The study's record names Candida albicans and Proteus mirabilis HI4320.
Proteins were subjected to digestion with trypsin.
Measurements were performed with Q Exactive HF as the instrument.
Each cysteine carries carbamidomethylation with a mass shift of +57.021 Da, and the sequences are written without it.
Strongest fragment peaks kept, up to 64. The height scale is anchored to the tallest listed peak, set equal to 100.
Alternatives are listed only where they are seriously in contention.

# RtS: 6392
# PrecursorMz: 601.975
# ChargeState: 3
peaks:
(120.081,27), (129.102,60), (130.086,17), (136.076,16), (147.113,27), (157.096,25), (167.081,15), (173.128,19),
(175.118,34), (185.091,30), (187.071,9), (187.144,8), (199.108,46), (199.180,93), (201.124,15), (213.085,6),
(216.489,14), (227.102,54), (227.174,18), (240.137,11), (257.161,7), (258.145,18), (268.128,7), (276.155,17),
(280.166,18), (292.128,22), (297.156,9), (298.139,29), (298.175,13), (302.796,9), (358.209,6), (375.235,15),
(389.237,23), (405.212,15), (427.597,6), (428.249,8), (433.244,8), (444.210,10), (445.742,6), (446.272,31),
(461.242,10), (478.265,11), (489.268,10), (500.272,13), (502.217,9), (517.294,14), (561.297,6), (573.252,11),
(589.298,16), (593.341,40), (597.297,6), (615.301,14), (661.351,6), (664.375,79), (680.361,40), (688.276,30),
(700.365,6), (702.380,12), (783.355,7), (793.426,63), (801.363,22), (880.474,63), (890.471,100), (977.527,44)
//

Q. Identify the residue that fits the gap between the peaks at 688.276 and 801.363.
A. The gap comes to 113.087. The residue that fits is leucine or isoleucine (L/I), residue mass 113.084.

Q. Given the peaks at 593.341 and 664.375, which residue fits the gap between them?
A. The interval measures 71.034 and matches alanine (A), residue mass 71.037.

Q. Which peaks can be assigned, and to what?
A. y1 +R = 175.118, y3 +TV = 375.235, y4 +A = 446.272, y5 +F = 593.341, y6 +A = 664.375, y7 +E = 793.426, y8 +P = 890.471, y8 2+ = 445.742, b2 +GE = 187.071, b4 +KE = 444.210, b5 +E = 573.252, b6 +D = 688.276, b7 +I = 801.363, y2-NH3 = 257.161, y3-NH3 = 358.209, b3-H2O = 297.156, b3-NH3 = 298.139, b7-H2O = 783.355, b11-H2O 2+ = 597.297, internal-KEED = 502.217, imm. F = 120.081

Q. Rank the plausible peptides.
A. GEKEEDILPEAFATVR
Est. probability: 99%
Next best: none
Probable co-eluting peptide: LIPSLYQLEK (2+), giving y1 = 147.113, b2 = 227.174, y2 = 276.155, y3 = 389.237, y5 = 680.361, y7 = 880.474, y8 = 977.527